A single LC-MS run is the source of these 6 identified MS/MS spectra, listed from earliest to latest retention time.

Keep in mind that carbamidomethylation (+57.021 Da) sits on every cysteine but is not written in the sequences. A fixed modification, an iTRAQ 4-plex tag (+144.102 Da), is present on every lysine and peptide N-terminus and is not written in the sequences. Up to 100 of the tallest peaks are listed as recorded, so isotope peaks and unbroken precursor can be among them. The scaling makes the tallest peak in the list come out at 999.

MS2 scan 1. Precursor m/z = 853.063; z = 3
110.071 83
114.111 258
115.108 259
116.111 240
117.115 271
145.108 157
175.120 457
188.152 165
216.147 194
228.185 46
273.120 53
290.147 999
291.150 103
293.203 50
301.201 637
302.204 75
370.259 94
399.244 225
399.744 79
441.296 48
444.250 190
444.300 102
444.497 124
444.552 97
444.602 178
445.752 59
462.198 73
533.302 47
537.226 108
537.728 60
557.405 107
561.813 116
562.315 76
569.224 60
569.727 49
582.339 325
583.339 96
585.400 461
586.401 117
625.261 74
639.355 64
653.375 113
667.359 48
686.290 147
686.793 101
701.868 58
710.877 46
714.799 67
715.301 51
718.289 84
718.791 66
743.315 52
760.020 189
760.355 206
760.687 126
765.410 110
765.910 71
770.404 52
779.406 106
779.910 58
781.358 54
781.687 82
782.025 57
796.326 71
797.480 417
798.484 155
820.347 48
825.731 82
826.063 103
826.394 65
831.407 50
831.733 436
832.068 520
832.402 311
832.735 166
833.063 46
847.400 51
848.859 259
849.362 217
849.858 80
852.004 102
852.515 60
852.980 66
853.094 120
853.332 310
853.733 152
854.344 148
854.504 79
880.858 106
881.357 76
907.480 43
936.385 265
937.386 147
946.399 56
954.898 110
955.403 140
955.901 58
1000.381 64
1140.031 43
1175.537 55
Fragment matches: 110.071 is immonium H, 114.111 is reporter, 115.108 is reporter, 116.111 is reporter, 117.115 is reporter, 145.108 is tag ion, 175.120 is y1, 188.152 is a1, 216.147 is b1, 273.120 is y2-NH3, 290.147 is y2, 291.150 is y2 13C, 293.203 is b3++, 370.259 is int(PK), 399.244 is b5++, 399.744 is b5++ 13C, 462.198 is y4, 533.302 is b9++, 537.226 is y10-CH4SO++, 537.728 is y10-CH4SO++ 13C, 557.405 is a3, 561.813 is b10++, 562.315 is b10++ 13C, 569.224 is y10++, 569.727 is y10++ 13C, 582.339 is int(PKPD), 583.339 is int(PKPD) 13C, 585.400 is b3, 586.401 is b3 13C, 625.261 is y5, 639.355 is int(PKPDG), 667.359 is b13++, 686.290 is y14-CH4SO++, 686.793 is y14-CH4SO++ 13C, 701.868 is b14-H2O++, 710.877 is b14++, 718.289 is y14++, 718.791 is y14++ 13C, 770.404 is b15-H2O++, 779.406 is b15++, 779.910 is b15++ 13C, 781.358 is y23+++, 781.687 is y23+++ 13C, 782.025 is y23+++ 13C2, 796.326 is y7, 797.480 is b5, 798.484 is b5 13C, 831.733 is p-CH4SO+++, 832.068 is p-CH4SO+++ 13C, 832.402 is p-CH4SO+++ 13C2, 832.735 is p-CH4SO+++ 13C3, 848.859 is y19-CH4SO++, 849.362 is y19-CH4SO++ 13C, 849.858 is y19-CH4SO++ 13C2, 880.858 is y19++, 881.357 is y19++ 13C, 936.385 is y9-CH4SO, 937.386 is y9-CH4SO 13C, 1000.381 is y9
Candidates:
1) APKPDGPGGGPGGSHM[Oxidation]GGNYGDDR (99%)
Molecular formula: C100[13C]6H161N33[15N]2O37S | Protein's organism: Homo sapiens

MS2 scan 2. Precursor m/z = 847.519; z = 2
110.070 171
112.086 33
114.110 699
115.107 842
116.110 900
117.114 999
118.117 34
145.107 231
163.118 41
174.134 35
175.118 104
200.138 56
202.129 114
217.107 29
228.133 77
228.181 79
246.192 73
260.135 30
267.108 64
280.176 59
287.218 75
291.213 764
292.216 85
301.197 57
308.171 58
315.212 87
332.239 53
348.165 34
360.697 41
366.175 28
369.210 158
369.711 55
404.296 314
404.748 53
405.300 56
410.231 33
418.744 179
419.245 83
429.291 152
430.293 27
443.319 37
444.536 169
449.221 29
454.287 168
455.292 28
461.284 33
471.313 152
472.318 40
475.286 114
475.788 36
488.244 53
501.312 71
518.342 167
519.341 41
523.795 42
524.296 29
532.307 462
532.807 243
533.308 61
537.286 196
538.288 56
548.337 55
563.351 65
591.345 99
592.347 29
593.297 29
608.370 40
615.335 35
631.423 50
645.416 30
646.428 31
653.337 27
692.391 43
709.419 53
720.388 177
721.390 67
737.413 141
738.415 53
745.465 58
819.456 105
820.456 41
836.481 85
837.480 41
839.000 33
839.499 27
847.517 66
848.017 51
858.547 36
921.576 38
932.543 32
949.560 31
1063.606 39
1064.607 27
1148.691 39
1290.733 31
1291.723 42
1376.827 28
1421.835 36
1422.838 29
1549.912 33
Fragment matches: 110.070 is immonium H, 112.086 is immonium R-NH3, 114.110 is reporter, 115.107 is reporter, 116.110 is reporter, 117.114 is reporter, 118.117 is reporter 13C, 145.107 is tag ion, 174.134 is a1, 200.138 is int(IN-CO), 202.129 is b1, 228.133 is int(IN), 267.108 is int(HE), 287.218 is a2, 291.213 is y1, 292.216 is y1 13C, 315.212 is b2, 348.165 is int(HEV-H2O), 366.175 is int(HEV), 404.296 is y2, 405.300 is y2 13C, 410.231 is b6-NH3++, 418.744 is b6++, 419.245 is b6++ 13C, 443.319 is a3, 454.287 is b3-NH3, 455.292 is b3-NH3 13C, 471.313 is b3, 472.318 is b3 13C, 475.286 is b7++, 475.788 is b7++ 13C, 501.312 is y3-NH3, 518.342 is y3, 519.341 is y3 13C, 523.795 is b8-NH3++, 524.296 is b8-NH3++ 13C, 532.307 is b8++, 532.807 is b8++ 13C, 533.308 is b8++ 13C2, 591.345 is b4-NH3, 592.347 is b4-NH3 13C, 608.370 is b4, 631.423 is y4, 709.419 is a5, 720.388 is b5-NH3, 721.390 is b5-NH3 13C, 737.413 is b5, 738.415 is b5 13C, 745.465 is y5, 819.456 is b6-NH3, 820.456 is b6-NH3 13C, 836.481 is b6, 837.480 is b6 13C, 839.000 is p-NH3++, 839.499 is p-NH3++ 13C, 847.517 is p++, 848.017 is p++ 13C, 858.547 is y6, 921.576 is a7, 932.543 is b7-NH3, 949.560 is b7, 1063.606 is b8, 1064.607 is b8 13C, 1290.733 is b10, 1291.723 is b10 13C
Candidates:
1) GIRHEVININLK (99%)
Molecular formula: C70[13C]6H132N22[15N]2O19 | Protein's organism: Homo sapiens

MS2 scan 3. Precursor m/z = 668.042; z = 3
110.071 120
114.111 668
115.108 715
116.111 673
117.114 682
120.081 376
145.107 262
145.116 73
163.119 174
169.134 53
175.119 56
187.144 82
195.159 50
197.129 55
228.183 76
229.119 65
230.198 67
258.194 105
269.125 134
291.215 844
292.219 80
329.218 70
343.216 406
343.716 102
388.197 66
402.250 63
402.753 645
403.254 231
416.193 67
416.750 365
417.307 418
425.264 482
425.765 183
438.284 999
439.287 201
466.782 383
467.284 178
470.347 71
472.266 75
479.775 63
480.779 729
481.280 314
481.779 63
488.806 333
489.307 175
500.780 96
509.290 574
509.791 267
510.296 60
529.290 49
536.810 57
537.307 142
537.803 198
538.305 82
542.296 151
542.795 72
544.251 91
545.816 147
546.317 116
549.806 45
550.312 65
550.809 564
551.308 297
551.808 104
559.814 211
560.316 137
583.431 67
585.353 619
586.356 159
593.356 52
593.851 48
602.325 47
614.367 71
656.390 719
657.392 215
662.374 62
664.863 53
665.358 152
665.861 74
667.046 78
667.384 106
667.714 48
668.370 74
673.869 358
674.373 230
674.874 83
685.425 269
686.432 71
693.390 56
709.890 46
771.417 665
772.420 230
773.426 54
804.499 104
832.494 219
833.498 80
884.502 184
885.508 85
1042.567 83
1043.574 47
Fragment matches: 114.111 is reporter, 115.108 is reporter, 116.111 is reporter, 117.114 is reporter, 120.081 is immonium F, 145.107 is tag ion, 229.119 is int(LD), 269.125 is int(PGN), 291.215 is y1, 292.219 is y1 13C, 343.216 is b4++, 343.716 is b4++ 13C, 416.193 is int(PGNF), 416.750 is b5++, 417.307 is b1, 438.284 is y2, 439.287 is y2 13C, 472.266 is b6-NH3++, 480.779 is b6++, 481.280 is b6++ 13C, 481.779 is b6++ 13C2, 500.780 is b7-NH3++, 509.290 is b7++, 509.791 is b7++ 13C, 510.296 is b7++ 13C2, 544.251 is int(PGNFQ), 550.809 is b8-H2O++, 551.308 is b8-H2O++ 13C, 551.808 is b8-H2O++ 13C2, 559.814 is b8++, 560.316 is b8++ 13C, 585.353 is y3, 586.356 is y3 13C, 656.390 is y4, 657.392 is y4 13C, 662.374 is p-NH3+++, 664.863 is b10-H2O++, 665.358 is b10-NH3++, 665.861 is b10-NH3++ 13C, 673.869 is b10++, 674.373 is b10++ 13C, 674.874 is b10++ 13C2, 685.425 is b4, 686.432 is b4 13C, 771.417 is y5, 772.420 is y5 13C, 773.426 is y5 13C2, 804.499 is a5, 832.494 is b5, 833.498 is b5 13C, 884.502 is y6, 885.508 is y6 13C, 1042.567 is y8, 1043.574 is y8 13C
Candidates:
1) KPGNFQGTLDAFFK (99%)
Molecular formula: C86[13C]9H144N21[15N]3O23 | Protein's organism: Homo sapiens

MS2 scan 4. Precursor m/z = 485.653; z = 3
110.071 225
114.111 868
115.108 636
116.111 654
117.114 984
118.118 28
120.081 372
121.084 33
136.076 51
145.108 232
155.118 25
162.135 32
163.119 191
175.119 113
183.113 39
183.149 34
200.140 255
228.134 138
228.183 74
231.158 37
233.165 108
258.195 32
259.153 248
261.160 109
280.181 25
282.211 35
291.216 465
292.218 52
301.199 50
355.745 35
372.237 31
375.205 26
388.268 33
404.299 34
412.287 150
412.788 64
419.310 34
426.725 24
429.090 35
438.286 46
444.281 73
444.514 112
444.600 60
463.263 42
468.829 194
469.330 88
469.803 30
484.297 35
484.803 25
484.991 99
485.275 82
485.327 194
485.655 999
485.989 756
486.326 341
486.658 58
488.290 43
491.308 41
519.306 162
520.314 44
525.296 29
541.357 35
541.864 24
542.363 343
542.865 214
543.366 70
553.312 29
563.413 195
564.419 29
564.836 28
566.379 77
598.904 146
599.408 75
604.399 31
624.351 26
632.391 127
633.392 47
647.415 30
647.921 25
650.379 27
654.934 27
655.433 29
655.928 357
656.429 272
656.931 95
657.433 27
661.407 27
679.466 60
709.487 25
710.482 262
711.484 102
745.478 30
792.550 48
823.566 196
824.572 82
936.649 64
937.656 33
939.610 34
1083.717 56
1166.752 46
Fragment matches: 114.111 is reporter, 115.108 is reporter, 116.111 is reporter, 117.114 is reporter, 118.118 is reporter 13C, 120.081 is immonium F, 121.084 is immonium F 13C, 145.108 is tag ion, 231.158 is a1, 233.165 is int(IF-CO), 259.153 is b1, 261.160 is int(IF), 282.211 is y2++, 291.216 is y1, 292.218 is y1 13C, 355.745 is y3++, 372.237 is b2, 412.287 is y4++, 412.788 is y4++ 13C, 468.829 is y5++, 469.330 is y5++ 13C, 485.655 is p+++, 485.989 is p+++ 13C, 486.326 is p+++ 13C2, 486.658 is p+++ 13C3, 491.308 is a3, 519.306 is b3, 520.314 is b3 13C, 542.363 is y6++, 542.865 is y6++ 13C, 543.366 is y6++ 13C2, 563.413 is y2, 564.419 is y2 13C, 598.904 is y7++, 599.408 is y7++ 13C, 604.399 is a4, 632.391 is b4, 633.392 is b4 13C, 710.482 is y3, 711.484 is y3 13C, 745.478 is b5, 823.566 is y4, 824.572 is y4 13C, 936.649 is y5, 937.656 is y5 13C, 1083.717 is y6
Candidates:
1) NIFLLFKK (99%)
Molecular formula: C64[13C]9H119N14[15N]3O13 | Protein's organism: Homo sapiens

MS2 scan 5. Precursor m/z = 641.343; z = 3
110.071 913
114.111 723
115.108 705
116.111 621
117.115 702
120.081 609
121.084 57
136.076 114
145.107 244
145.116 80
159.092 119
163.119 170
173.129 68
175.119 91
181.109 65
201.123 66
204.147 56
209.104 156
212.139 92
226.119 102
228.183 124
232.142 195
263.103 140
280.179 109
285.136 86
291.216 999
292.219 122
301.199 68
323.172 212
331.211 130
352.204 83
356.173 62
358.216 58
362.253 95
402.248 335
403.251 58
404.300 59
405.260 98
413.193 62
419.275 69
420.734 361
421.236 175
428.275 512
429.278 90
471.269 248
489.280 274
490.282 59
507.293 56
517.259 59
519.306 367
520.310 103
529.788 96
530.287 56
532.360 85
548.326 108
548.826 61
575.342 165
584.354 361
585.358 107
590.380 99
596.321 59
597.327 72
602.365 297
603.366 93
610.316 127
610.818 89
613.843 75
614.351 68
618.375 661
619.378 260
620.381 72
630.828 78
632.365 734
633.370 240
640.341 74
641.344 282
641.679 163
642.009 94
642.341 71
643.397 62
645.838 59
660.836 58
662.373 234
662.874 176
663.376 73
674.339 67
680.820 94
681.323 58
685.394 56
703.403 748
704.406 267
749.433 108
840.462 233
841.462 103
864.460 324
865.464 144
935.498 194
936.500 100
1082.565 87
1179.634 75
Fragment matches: 110.071 is immonium H, 114.111 is reporter, 115.108 is reporter, 116.111 is reporter, 117.115 is reporter, 120.081 is immonium F, 121.084 is immonium F 13C, 145.107 is tag ion, 173.129 is int(SL-CO), 181.109 is int(HA-CO), 201.123 is int(SL), 204.147 is a1, 209.104 is int(HA), 232.142 is b1, 263.103 is int(FD), 285.136 is int(FH), 291.216 is y1, 292.219 is y1 13C, 331.211 is b2, 352.204 is y5++, 356.173 is int(AFH), 402.248 is b3, 403.251 is b3 13C, 413.193 is int(FHAG), 420.734 is y6++, 421.236 is y6++ 13C, 428.275 is y2, 429.278 is y2 13C, 471.269 is b4-H2O, 489.280 is b4, 490.282 is b4 13C, 529.788 is y8++, 530.287 is y8++ 13C, 575.342 is y3, 584.354 is b5-H2O, 585.358 is b5-H2O 13C, 602.365 is b5, 603.366 is b5 13C, 610.316 is b10++, 610.818 is b10++ 13C, 614.351 is y4-H2O, 632.365 is y4, 633.370 is y4 13C, 641.344 is p+++, 641.679 is p+++ 13C, 642.009 is p+++ 13C2, 642.341 is p+++ 13C3, 645.838 is b11++, 660.836 is y10++, 703.403 is y5, 704.406 is y5 13C, 749.433 is b6, 840.462 is y6, 841.462 is y6 13C, 864.460 is b7, 865.464 is b7 13C, 935.498 is b8, 936.500 is b8 13C, 1082.565 is b9
Candidates:
1) SVASLFDAFHAGFHK (99%)
Molecular formula: C85[13C]6H132N22[15N]2O22 | Protein's organism: Homo sapiens

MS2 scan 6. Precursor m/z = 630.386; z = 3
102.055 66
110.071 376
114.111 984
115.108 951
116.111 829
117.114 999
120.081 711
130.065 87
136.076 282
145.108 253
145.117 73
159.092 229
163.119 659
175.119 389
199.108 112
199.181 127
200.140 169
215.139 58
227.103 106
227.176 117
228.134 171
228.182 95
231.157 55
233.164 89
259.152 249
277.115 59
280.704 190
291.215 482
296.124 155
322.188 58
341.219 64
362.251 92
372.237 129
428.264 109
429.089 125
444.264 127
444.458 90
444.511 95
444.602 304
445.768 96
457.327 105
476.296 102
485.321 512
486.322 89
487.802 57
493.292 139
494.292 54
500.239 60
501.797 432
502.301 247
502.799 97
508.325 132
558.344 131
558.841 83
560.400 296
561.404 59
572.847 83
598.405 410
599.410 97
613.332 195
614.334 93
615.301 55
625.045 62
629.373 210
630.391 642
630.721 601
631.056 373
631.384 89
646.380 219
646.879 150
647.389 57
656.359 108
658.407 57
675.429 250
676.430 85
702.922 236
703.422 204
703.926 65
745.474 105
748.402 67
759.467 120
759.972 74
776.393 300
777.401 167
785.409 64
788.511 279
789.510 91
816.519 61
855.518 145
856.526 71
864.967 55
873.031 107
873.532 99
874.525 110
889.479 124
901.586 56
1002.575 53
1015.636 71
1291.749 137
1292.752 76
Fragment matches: 102.055 is immonium E, 114.111 is reporter, 115.108 is reporter, 116.111 is reporter, 117.114 is reporter, 120.081 is immonium F, 145.108 is tag ion, 175.119 is y1, 231.157 is a1, 259.152 is b1, 280.704 is y3++, 341.219 is int(NLI), 372.237 is b2, 457.327 is a3, 485.321 is b3, 486.322 is b3 13C, 508.325 is y7++, 560.400 is y3, 561.404 is y3 13C, 572.847 is y8++, 598.405 is b4, 599.410 is b4 13C, 630.391 is p+++, 630.721 is p+++ 13C, 631.056 is p+++ 13C2, 631.384 is p+++ 13C3, 646.380 is y9++, 646.879 is y9++ 13C, 647.389 is y9++ 13C2, 658.407 is y4-NH3, 675.429 is y4, 676.430 is y4 13C, 702.922 is y10++, 703.422 is y10++ 13C, 703.926 is y10++ 13C2, 745.474 is b5, 759.467 is y11++, 759.972 is y11++ 13C, 788.511 is y5, 789.510 is y5 13C, 874.525 is b6, 901.586 is y6, 1015.636 is y7, 1291.749 is y9, 1292.752 is y9 13C
Candidates:
1) NLLIFENLIDLKR (99%)
Molecular formula: C82[13C]6H149N21[15N]2O22 | Protein's organism: Homo sapiens

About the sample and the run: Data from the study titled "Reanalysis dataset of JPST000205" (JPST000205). Species sampled: Homo sapiens. iTRAQ 4-plex labelled peptides from HCT116 clones, SCX fractionation, reversed-phase LC-MS/MS on LTQ Orbitrap Velos with HCD (and CID) fragmentation. The sample: strain: HCT116; material: cells; health: colorectal cancer; itraq mix: metastatic clone (116, 117) vs non-metastatic parent clone (114, 115). Digest: trypsin. Source instrument: LTQ Orbitrap Velos.